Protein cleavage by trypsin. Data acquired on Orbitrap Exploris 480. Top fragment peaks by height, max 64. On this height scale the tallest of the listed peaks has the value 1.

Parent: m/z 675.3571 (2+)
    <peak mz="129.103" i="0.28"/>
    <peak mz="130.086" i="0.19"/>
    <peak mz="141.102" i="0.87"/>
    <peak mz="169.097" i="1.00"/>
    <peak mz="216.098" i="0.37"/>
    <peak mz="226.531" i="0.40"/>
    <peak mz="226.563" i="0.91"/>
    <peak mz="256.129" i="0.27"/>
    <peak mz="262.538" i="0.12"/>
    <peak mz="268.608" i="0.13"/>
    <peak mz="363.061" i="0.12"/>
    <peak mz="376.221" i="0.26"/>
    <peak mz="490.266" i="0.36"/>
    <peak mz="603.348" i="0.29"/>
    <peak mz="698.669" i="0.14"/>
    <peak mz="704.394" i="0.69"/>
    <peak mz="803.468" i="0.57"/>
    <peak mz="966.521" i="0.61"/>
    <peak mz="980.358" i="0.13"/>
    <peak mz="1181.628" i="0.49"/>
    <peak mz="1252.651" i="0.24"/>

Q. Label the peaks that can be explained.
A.
y1-H2O: 129.103
y1-NH3: 130.086
a2: 141.102
b2: 169.097
int SQ: 216.098
b3: 256.129
y4: 376.221
y5: 490.266
y6: 603.348
y7: 704.394
y8: 803.468
y9: 966.521
y11: 1181.628
y12: 1252.651

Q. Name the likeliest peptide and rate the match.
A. PASQYVTLNTGAK [0.99]

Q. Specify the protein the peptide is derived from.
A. Aldo/keto reductase (DAEQUDRAFT_726058, A0A165QXM4, Daedalea quercina), residues 2 to 14; number of other genes with the same peptide: 1.